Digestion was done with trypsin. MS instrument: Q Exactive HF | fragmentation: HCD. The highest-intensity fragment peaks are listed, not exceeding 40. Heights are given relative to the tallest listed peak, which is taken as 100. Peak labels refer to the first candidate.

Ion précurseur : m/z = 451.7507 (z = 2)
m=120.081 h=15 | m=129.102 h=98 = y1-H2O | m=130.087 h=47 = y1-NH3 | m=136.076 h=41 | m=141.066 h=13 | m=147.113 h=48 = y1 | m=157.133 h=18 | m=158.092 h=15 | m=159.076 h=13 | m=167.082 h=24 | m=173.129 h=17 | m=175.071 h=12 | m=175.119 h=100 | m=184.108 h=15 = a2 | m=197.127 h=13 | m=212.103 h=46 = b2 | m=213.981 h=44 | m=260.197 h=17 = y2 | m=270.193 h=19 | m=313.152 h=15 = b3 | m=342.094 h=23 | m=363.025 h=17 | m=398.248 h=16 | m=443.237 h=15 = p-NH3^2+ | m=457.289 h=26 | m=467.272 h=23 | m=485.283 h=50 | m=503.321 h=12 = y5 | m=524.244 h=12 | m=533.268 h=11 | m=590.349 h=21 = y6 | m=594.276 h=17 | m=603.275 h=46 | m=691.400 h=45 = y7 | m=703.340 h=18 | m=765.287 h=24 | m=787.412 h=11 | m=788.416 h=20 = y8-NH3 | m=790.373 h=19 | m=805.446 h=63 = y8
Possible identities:
1. PNTSTAALK (99%)
Theoretical neutral mass: 901.4869 Da; Mass error: -0.1 ppm; Bonds covered: 6 of 8; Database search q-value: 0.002; Neutral mass: 901.487 Da; Cleavage: one end was not made by the enzyme; Stretches of unproven order: T5-A7